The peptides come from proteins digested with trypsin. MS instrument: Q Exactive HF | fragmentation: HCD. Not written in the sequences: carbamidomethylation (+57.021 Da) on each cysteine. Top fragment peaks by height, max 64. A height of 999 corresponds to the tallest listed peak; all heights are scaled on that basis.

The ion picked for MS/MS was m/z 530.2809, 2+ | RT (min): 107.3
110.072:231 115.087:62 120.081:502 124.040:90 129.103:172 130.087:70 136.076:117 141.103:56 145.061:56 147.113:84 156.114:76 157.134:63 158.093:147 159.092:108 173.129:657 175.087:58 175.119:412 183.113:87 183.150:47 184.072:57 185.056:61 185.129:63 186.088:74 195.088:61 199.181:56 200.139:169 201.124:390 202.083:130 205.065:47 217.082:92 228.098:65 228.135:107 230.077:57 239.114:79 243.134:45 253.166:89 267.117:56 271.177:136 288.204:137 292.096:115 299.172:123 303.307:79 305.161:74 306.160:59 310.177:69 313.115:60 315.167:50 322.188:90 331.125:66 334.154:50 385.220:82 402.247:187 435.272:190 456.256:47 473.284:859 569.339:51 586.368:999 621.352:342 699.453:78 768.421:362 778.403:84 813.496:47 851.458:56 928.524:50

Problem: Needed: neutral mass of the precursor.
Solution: 1058.547 Da. Working: subtract the proton mass 1.00728 from the m/z, then multiply by 2.

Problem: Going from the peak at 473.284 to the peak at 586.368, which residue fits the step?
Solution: The difference is 113.084, which corresponds to leucine or isoleucine (L/I), residue mass 113.084.

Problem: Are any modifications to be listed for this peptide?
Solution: No modification to report.

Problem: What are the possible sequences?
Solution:
* MDNILANLR [90%]

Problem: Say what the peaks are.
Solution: 586.37 y5, 473.28 y4, 175.12 y1, 402.25 y3, 158.09 y1-NH3, 288.20 y2, 271.18 y2-NH3, 299.17 internal-LAN, 385.22 y3-NH3, 699.45 y6, 569.34 y5-NH3, 928.52 y8, 813.50 y7, 456.26 y4-NH3

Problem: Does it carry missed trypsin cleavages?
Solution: None present.

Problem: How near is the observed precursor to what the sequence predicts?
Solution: Compared with the calculated m/z (530.2844), the error amounts to -6.6 ppm.

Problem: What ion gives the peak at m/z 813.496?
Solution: The peak at m/z 813.496 is the ion y7, which here means the last 7 residues (NILANLR), charge 1+.